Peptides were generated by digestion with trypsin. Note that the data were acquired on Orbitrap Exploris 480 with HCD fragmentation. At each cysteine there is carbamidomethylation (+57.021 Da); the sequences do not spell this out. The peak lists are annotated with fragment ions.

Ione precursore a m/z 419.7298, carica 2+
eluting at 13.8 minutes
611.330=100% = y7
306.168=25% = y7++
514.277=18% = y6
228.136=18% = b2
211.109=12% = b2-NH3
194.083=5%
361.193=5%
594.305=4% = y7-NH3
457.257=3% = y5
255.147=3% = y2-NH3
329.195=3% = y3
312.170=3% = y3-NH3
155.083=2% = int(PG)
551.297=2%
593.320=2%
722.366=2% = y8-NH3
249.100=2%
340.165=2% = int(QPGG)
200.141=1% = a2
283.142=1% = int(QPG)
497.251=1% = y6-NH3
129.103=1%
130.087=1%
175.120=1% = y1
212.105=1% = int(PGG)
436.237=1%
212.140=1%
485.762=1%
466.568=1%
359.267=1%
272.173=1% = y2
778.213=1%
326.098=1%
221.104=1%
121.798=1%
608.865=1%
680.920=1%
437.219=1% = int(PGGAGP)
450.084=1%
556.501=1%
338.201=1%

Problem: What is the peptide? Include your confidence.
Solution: VQPGGAGPR
Assignment confidence: confident, 99%

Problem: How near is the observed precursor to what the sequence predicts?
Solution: The theoretical m/z is 419.7301, which gives an error of -0.8 ppm.